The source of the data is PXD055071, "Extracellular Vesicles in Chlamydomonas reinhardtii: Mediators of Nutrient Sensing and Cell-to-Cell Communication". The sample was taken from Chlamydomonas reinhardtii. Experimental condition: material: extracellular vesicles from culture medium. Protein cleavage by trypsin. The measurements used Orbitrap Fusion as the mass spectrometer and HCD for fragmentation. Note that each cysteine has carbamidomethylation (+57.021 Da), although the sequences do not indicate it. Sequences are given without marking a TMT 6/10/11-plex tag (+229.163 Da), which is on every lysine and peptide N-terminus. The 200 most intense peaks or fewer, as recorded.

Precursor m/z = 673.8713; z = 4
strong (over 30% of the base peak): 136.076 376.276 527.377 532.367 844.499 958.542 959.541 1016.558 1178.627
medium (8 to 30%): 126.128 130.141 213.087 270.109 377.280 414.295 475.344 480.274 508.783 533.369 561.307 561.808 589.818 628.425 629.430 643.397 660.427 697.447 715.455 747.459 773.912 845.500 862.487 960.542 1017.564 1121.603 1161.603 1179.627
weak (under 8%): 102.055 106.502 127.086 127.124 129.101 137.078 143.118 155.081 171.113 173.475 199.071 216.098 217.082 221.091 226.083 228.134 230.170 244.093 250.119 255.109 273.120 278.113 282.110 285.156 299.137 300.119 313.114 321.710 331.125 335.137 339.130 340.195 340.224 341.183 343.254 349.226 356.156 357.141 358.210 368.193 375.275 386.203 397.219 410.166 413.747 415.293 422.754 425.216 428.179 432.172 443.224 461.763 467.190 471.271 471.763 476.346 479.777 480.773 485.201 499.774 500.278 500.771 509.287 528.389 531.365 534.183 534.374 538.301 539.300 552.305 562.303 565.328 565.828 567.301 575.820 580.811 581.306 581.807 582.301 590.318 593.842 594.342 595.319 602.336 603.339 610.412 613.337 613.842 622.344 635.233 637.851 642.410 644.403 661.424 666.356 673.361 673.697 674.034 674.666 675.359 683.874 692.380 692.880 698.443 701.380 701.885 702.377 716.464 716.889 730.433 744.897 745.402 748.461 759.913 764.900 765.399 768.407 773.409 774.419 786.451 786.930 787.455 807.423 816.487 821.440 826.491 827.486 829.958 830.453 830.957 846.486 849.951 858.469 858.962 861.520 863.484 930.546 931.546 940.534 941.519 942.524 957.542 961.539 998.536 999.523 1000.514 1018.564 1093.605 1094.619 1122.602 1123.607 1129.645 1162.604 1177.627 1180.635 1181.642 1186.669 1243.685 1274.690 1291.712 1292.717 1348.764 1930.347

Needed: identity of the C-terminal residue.
Lysine, i.e. K.

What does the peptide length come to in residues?
23 residues.

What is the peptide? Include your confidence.
  LAITSENYGLGTGGLGPDSQGVK, confident

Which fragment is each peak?
y3 (532.367), b7 (958.542), y1 (376.276), b7+i (959.541), immonium Y (136.076), b9 (1178.627), b6 (844.499), y8 (1016.558), b3 (527.377), b4 (628.425), y3+i (533.369), b9+i (1179.627), y5 (747.459), y2 (475.344), y4 (660.427), b5 (715.455), b7+2i (960.542), y7^2 (480.274), b6+i (845.500), y8^2 (508.783), b8 (1121.603), y8+i (1017.564), b9-NH3 (1161.603), b2 (414.295), y1+i (377.280), tag reporter (130.141), int(GPD) (270.109), y4-NH3 (643.397), b5-H2O (697.447), y6 (862.487), tag reporter (126.128), b4+i (629.430), int(PD) (213.087), y7^2+i (480.773), b8+i (1122.602), y5+i (748.461), b9+2i (1180.635), b10 (1291.712), b10+i (1292.717), b5+i (716.464), y13^2 (701.380), b7-H2O (940.534), b7-NH3 (941.519), int(SQ) (216.098), b6-H2O (826.491), tag ion (230.170), y8^2+i (509.287), y2+i (476.346), y8-H2O^2 (499.774), y13-H2O^2 (692.380), tag reporter (127.124), y8-NH3 (999.523), b9-NH3+i (1162.604), int(SQG) (273.120), y8+2i (1018.564), y13-H2O^2+i (692.880), int(SEN) (331.125), int(PDSQG) (485.201), a7 (930.546), int(GPDS) (357.141), b7-NH3+i (942.524), int(PDS) (300.119), y11 (1243.685), y8-H2O^2+i (500.278), int(PDSQ) (428.179), b4-H2O (610.412), a8 (1093.605), b1 (343.254), int(EN) (244.093), int(NY-CO) (250.119), int(GP-CO) (127.086), y3+2i (534.374), int(GP) (155.081), b7+3i (961.539), y7-H2O^2 (471.271), y13^2+i (701.885), immonium E (102.055), int(EN-H2O) (226.083), int(TSEN) (432.172), y4-NH3+i (644.403), y11^2 (622.344), y5-NH3 (730.433), y9 (1129.645), int(SQG-H2O) (255.109), int(NY) (278.113), int(NYG) (335.137), y10^2 (593.842), int(SE) (217.082), y9^2 (565.328), int(PDS-H2O) (282.110), a7+i (931.546), y9^2+i (565.828), int(GL) (171.113), b8+2i (1123.607), int(GLG) (228.134), int(SE-H2O) (199.071), y11-H2O^2 (613.337), y6+i (863.484), immonium Y+i (137.078), int(GL-CO) (143.118), y7-NH3^2 (471.763), y10^2+i (594.342), b10-NH3 (1274.690), int(QGV) (285.156), y11-H2O^2+i (613.842), y10 (1186.669), int(SEN-H2O) (313.114), int(YG) (221.091), b9+3i (1181.642)

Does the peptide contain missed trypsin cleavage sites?
Zero missed sites.

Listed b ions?
b1, b2, b3, b4, b5, b6, b7, b8, b9 and b10.

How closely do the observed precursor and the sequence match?
The calculated m/z is 673.8694, so the error is +2.8 ppm.